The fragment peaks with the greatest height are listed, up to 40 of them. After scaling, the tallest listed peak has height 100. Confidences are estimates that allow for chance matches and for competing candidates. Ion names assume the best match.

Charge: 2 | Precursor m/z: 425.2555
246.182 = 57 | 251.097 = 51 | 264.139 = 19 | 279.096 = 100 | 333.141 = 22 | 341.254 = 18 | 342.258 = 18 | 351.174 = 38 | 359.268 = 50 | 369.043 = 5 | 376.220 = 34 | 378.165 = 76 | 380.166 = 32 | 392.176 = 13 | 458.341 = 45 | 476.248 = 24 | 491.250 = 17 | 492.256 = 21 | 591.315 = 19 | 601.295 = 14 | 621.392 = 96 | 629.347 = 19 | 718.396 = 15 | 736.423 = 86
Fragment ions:
246.18 → y2
279.10 → internal DY
341.25 → y3-H2O
359.27 → y3
376.22 → internal YVL
378.17 → internal DYV
392.18 → b3
458.34 → y4
491.25 → b4
621.39 → y5
736.42 → y6
Rank 1: IDYVLVK (toss-up); else LDYVIVK (toss-up)
I/L variants: identical fragment masses.
Measured neutral mass: 848.496 Da

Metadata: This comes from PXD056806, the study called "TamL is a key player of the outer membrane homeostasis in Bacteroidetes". The sample originates from Flavobacterium johnsoniae. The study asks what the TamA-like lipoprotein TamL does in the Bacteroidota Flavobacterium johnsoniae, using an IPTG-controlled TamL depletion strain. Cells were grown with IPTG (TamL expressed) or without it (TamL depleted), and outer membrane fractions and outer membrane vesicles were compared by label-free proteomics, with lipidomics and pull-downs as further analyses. Experimental condition: medium: CYE medium. The proteins were cleaved with trypsin. Tandem mass spectra were obtained on timsTOF Pro.